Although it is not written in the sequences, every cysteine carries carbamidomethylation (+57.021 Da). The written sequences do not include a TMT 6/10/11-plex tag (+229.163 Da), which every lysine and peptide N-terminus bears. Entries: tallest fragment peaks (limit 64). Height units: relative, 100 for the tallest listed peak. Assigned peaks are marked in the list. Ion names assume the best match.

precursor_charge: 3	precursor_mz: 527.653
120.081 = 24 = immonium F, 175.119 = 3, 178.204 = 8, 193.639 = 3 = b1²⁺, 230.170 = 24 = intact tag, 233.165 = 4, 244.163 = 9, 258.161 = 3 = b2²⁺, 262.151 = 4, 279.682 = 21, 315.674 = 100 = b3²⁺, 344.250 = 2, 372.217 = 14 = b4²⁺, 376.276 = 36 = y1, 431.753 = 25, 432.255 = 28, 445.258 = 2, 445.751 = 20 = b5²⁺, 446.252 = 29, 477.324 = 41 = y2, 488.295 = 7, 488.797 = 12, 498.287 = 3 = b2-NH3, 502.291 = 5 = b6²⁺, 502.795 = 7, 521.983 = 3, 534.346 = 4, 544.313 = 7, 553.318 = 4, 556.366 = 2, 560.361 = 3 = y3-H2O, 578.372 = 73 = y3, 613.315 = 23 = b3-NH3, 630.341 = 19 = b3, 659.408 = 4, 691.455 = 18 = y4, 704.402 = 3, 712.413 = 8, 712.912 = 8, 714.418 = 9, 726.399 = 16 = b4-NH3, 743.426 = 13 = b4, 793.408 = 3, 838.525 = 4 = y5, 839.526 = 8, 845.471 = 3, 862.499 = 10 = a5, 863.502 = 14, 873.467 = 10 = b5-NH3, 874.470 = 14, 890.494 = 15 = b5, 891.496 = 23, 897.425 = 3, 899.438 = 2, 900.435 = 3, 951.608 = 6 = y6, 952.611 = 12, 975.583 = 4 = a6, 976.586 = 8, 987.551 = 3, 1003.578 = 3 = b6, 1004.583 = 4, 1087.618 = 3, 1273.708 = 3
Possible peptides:
1. REDLFITTK (confidence 70%)
2. REDIFLTTK (confidence 25%)
I/L variants: identical fragment masses.

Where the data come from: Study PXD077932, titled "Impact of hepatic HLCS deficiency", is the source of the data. The material is from Mus musculus. Conditions of this sample: run type: fraction series; material: liver; genotype: Hlcs floxed; time: 24 h fasted; tmt mix: eGFP-injected control and iCre-injected Hlcs liver knockout; fraction: 5. The proteins were cleaved with trypsin. Fragmentation by HCD; spectra measured on Orbitrap Fusion Lumos.